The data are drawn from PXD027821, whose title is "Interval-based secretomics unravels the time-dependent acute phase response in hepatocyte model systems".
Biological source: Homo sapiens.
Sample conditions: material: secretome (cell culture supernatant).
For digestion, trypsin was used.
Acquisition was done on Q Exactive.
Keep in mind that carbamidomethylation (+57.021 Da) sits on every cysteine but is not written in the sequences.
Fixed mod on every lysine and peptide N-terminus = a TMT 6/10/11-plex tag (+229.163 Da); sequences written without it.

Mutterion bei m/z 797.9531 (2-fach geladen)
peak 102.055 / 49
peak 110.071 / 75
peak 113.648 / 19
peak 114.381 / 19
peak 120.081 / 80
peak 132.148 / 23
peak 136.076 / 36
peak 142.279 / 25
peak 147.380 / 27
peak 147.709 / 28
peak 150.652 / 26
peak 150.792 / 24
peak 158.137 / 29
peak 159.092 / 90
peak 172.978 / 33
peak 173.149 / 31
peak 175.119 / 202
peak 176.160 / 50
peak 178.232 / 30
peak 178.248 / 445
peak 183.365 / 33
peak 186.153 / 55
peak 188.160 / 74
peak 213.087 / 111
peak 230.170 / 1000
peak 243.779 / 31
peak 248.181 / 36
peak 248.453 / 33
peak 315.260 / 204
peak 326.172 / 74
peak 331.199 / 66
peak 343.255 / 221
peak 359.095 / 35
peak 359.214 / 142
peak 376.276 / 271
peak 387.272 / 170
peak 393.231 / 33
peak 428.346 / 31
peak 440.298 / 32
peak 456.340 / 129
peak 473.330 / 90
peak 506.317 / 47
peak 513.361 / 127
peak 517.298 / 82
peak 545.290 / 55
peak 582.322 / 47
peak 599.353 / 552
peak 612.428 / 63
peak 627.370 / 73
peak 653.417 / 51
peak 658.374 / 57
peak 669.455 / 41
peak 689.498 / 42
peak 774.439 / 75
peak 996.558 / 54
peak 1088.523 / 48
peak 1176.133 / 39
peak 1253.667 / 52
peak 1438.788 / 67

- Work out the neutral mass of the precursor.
  Take the m/z, subtract 1.00728, multiply what remains by 2, and you get 1593.892 Da.

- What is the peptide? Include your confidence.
  - ILGVGPDDPDLVR, probability 99%

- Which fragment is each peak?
  - y1, 175.12
- cleaved tag, 230.17
- a1, 315.26
- int(PDL), 326.17
- b1, 343.26
- y3, 387.27
- a2, 428.35
- b2, 456.34
- b3, 513.36
- y5-NH3, 582.32
- y5, 599.35
- b4, 612.43
- b5, 669.46
- b8, 996.56